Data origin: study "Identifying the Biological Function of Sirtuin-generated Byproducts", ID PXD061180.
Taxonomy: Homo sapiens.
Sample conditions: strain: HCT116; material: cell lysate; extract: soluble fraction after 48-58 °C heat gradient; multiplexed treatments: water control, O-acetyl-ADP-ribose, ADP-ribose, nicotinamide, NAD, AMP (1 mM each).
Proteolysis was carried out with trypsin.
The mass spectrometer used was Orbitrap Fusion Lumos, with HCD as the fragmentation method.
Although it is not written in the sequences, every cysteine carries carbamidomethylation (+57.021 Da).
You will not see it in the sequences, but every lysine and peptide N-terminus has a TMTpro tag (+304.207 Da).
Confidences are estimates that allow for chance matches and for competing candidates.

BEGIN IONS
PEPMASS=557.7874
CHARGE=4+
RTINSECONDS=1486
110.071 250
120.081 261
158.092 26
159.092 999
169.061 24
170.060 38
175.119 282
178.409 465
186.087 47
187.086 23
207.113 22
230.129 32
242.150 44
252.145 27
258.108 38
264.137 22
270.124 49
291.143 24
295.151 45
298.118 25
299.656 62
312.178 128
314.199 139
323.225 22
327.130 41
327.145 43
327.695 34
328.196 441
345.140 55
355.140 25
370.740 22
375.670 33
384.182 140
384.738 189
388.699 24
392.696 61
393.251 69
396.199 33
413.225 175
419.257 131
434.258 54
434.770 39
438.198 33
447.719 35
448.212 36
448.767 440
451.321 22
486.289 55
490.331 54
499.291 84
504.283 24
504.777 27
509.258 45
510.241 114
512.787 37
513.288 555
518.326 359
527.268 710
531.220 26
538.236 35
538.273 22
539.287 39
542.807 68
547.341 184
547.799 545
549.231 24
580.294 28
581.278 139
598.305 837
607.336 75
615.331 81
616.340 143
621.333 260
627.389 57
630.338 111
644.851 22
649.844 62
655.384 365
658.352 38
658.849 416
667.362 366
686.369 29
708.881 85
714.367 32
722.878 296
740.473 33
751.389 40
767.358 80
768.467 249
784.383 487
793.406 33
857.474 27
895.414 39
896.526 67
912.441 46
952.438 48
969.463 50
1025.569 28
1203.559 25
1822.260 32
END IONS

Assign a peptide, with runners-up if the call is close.
NVHIQESFGQWANTHR (confidence 0.99)

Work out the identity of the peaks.
y1 (175.119); y2 (312.178); y3 (413.225); y4 (527.268); y4++ (264.137); y5 (598.305); y5++ (299.656); y6 (784.383); y6++ (392.696); y7 (912.441); y8 (969.463); y10 (1203.559); b1 (419.257); b2 (518.326); b3 (655.384); b3++ (328.196); b4 (768.467); b4++ (384.738); b5 (896.526); b5++ (448.767); b6 (1025.569); b6++ (513.288); b8++ (630.338); b9++ (658.849); b10++ (722.878); y1-NH3 (158.092); y2-NH3 (295.151); y3-NH3 (396.199); y4-H2O (509.258); y4-NH3 (510.241); y5-H2O (580.294); y5-NH3 (581.278); y5-NH3++ (291.143); y6-NH3 (767.358); y6-NH3++ (384.182); y7-NH3 (895.414); y7-H2O++ (447.719); y7-NH3++ (448.212); y8-NH3 (952.438); b6-H2O++ (504.283); b6-NH3++ (504.777); b7-H2O++ (547.799); b8-H2O++ (621.333); b9-H2O++ (649.844); b10-NH3++ (714.367); a2 (490.331); a3 (627.389); a4 (740.473); int(GQ) (186.087); int(IQ) (242.150); int(QE) (258.108); int(QES-H2O) (327.130); int(QES) (345.140); H immonium (110.071); F immonium (120.081); W immonium (159.092)

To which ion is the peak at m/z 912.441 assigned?
The ion at m/z 912.441 is y7, corresponding to the last 7 residues (QWANTHR), charge 1+.

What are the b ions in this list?
b1, b2, b3, b4, b5, b6, b8, b9 and b10.

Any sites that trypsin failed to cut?
No missed cleavages.

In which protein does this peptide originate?
RILP-like protein 1 (RILPL1, Q5EBL4), residues 373 to 388.